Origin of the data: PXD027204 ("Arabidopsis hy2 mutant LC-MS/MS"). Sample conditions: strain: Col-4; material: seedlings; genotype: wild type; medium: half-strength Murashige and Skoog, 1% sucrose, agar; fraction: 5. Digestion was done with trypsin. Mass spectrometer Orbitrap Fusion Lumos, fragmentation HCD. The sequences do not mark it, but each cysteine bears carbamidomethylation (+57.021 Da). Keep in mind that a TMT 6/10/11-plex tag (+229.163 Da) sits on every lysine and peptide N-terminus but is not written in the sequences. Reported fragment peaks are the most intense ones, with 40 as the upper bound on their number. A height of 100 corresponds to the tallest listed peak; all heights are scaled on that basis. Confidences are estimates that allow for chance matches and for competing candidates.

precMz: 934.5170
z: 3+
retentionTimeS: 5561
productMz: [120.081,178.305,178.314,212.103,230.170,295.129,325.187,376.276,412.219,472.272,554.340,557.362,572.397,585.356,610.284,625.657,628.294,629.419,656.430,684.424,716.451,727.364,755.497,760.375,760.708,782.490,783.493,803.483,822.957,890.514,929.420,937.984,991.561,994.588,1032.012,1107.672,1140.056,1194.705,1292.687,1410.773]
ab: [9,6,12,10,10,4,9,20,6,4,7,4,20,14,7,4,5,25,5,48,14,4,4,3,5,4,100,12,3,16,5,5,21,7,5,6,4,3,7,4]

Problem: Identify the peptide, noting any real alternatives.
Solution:
  AGNLVVPNLSSEVSDVTSSSGPVK (0.99)

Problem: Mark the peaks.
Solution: 212.10 int(PN); 230.17 cleaved tag; 325.19 int(PNL); 376.28 y1; 412.22 int(PNLS); 472.27 b3; 557.36 a4; 572.40 y3; 585.36 b4; 628.29 int(PNLSSE); 629.42 y4; 656.43 a5; 684.42 b5; 716.45 y5; 755.50 a6; 783.49 b6; 803.48 y6; 890.51 y7; 991.56 y8; 994.59 b8; 1107.67 b9; 1194.71 b10; 1292.69 y11; 1410.77 b12

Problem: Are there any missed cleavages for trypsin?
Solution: Missed cleavages: none.

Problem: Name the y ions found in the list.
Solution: y1, y3, y4, y5, y6, y7, y8 and y11.

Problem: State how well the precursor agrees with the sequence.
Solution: With a calculated m/z of 934.5147, the error comes to +2.4 ppm.